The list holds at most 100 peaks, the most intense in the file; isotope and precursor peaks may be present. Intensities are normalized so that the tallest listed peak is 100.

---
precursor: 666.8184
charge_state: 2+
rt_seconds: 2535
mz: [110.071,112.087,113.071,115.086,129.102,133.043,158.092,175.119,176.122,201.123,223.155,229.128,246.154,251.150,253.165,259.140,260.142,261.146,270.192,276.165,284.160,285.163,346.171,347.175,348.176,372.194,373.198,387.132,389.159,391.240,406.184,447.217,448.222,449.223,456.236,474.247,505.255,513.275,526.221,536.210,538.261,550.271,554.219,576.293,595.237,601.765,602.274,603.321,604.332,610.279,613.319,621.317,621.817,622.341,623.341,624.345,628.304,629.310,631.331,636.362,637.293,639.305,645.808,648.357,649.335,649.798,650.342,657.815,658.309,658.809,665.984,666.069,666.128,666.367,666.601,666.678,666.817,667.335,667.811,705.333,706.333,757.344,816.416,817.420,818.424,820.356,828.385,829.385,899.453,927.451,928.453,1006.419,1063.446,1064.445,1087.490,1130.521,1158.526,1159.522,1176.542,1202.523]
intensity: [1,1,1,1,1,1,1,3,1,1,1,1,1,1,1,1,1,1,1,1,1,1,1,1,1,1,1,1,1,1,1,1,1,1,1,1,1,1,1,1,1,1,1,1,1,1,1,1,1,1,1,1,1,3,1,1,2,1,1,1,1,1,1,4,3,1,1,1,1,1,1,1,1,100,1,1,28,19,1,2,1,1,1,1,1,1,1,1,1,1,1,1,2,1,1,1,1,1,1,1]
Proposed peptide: LRGGEDEAVC[Carbamidomethyl]AR [0.99]
Mods: carbamidomethylation on C10
Mass error: -2.2 ppm
Matched intensity: 26%
Cleavages seen: 10 of 11
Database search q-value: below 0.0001
Source protein: Microtubule-associated protein 1S (Map1s, Q8C052)
Organism: Mus musculus
Annotation:
* 666.817 = precursor++
* 175.119 = y1
* 1063.446 = y10
* 705.333 = y6
* 628.304 = b6
* 253.165 = b2-NH3
* 927.451 = b9
* 658.309 = precursor-NH3++
* 1064.445 = y10 13C
* 576.293 = y5
* 828.385 = b8
* 176.122 = y1 13C
* 601.765 = y11-NH3++
* 389.159 = y3-NH3
* 657.815 = precursor-H2O++
* 757.344 = b7
* 158.092 = y1-NH3
* 899.453 = a9
* 820.356 = y7
* 133.043 = imm(C(cam))
* 270.192 = b2
* 1130.521 = a11
* 112.087 = imm(R-NH3)
* 706.333 = y6 13C
* 1202.523 = y11-NH3
* 406.184 = y3
* 610.279 = y11++
* 658.809 = precursor-NH3++ 13C
* 629.310 = b6 13C
* 1087.490 = b10
* 513.275 = b5
* 1158.526 = b11
* 928.453 = b9 13C
* 229.128 = y2-NH3
* 1006.419 = y9
* 505.255 = y4
* 246.154 = y2
* 829.385 = b8 13C
* 1159.522 = b11 13C

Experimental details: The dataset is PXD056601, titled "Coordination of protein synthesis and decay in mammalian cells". Organism of origin: Mus musculus. Protease for the digest: trypsin. Instrument = Orbitrap Exploris 480; fragmentation = HCD.